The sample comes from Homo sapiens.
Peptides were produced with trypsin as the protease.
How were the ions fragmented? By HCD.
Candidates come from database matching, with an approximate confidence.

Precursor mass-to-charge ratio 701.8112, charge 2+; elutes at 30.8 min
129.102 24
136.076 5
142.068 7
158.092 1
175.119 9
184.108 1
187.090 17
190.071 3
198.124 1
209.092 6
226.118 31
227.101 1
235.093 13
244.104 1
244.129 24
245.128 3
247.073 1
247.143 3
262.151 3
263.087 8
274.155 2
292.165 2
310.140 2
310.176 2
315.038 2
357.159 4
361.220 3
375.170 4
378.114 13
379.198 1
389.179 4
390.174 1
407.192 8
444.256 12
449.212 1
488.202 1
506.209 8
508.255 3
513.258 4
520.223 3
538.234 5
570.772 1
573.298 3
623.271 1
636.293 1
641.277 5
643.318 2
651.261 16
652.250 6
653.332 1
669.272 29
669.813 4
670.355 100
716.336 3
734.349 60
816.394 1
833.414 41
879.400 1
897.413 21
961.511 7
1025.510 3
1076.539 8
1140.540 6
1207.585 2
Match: MMDKYPEM(+15.99)VSR, probability 0.99
Molecular formula: C58H95N15O19S3
Theoretical neutral mass: 1401.6091 Da
Taxon: Homo sapiens
Observed mass: 1401.608 Da
Ion assignments: imm. Y 136.08 | y1-NH3 158.09 | y1 175.12 | a2 235.09 | y2 262.15 | b2 263.09 | y3 361.22 | internal MDK 375.17 | b3 378.11 | internal DKY 407.19 | y4-CH4SO 444.26 | y7(2+) 449.21 | b4-H2O 488.20 | b4 506.21 | y4 508.26 | y8(2+) 513.26 | internal MDKY 538.23 | y9(2+) 570.77 | y5-CH4SO 573.30 | y10(2+) 636.29 | a5 641.28 | b5-H2O 651.26 | b5-NH3 652.25 | b5 669.27 | p-CH4SO(2+) 669.81 | y6-CH4SO 670.36 | y6-H2O 716.34 | y6 734.35 | y7-CH4SO 833.41 | y7-H2O 879.40 | y7 897.41 | y8-CH4SO 961.51 | y8 1025.51 | y9-CH4SO 1076.54 | y9 1140.54 | y10-CH4SO 1207.59